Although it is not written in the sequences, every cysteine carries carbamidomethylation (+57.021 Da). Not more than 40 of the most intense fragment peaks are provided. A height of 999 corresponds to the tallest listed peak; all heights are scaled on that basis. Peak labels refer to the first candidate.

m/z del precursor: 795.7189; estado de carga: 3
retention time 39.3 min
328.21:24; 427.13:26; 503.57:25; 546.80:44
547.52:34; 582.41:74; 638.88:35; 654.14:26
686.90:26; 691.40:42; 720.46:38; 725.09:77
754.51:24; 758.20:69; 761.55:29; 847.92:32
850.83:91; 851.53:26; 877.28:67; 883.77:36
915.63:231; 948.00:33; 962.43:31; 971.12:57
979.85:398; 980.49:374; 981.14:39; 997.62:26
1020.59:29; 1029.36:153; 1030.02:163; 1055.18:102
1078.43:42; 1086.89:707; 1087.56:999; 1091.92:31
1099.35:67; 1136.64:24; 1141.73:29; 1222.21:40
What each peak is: 691.40 -> y(6), 877.28 -> y(8), 546.80 -> y(10)++, 582.41 -> y(11)++, 720.46 -> y(13)++, 850.83 -> y(15)++, 915.63 -> y(16)++, 979.85 -> y(17)++, 1029.36 -> y(18)++, 1086.89 -> y(19)++, 1136.64 -> y(20)++, 328.21 -> b(3), 427.13 -> b(4), 847.92 -> b(15)++
Peptide: LVDVEEM[Oxidation]NYLASKGEGEVCVK
Reliability: very high
Modified residues: oxidation on M7
Precursor error: +4.6 ppm
Explained intensity: 44%
Bonds covered: 11 of 20
Species: Mus musculus

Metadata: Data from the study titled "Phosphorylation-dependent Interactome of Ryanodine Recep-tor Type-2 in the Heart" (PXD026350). Sample from Mus musculus. The sample: material: heart ventricle lysate. The protein sample was treated with trypsin for digestion. The fragmentation method was CID, and the measurements were made on LTQ Orbitrap Discovery. MS2 resolution: low (0.5 m/z tolerance).